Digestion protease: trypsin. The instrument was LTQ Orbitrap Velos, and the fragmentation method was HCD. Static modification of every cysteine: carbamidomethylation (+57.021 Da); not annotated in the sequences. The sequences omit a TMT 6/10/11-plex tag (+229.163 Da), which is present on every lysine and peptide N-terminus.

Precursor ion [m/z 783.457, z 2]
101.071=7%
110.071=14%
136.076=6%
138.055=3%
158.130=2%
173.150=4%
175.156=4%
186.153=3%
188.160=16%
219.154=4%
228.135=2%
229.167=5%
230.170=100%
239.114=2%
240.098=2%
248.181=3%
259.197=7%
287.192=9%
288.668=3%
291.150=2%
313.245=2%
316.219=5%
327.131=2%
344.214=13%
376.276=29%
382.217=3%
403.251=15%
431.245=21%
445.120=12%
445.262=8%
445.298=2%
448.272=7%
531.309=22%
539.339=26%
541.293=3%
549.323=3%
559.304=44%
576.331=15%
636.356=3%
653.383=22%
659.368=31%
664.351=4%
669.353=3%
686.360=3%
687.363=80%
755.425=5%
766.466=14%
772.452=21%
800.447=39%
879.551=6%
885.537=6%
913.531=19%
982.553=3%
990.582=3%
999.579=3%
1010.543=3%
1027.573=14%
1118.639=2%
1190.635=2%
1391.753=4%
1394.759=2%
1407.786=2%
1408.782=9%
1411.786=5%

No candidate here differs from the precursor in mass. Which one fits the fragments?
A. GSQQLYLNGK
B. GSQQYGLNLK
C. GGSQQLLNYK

Select C (GGSQQLLNYK). How many b and y ions match? 3 for A, 3 for B and 14 for C.

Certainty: confident
Marked peaks: [(101.071, "Q immonium"), (136.076, "Y immonium"), (228.135, "internal-LN"), (230.170, "whole tag"), (259.197, "a1"), (287.192, "b1"), (316.219, "a2"), (344.214, "b2"), (376.276, "y1"), (403.251, "a3"), (431.245, "b3"), (531.309, "a4"), (539.339, "y2"), (541.293, "b4-H2O"), (559.304, "b4"), (636.356, "y3-NH3"), (653.383, "y3"), (659.368, "a5"), (669.353, "b5-H2O"), (687.363, "b5"), (766.466, "y4"), (772.452, "a6"), (800.447, "b6"), (879.551, "y5"), (885.537, "a7"), (913.531, "b7"), (990.582, "y6-NH3"), (999.579, "a8"), (1010.543, "b8-NH3"), (1027.573, "b8"), (1118.639, "y7-NH3"), (1190.635, "b9")]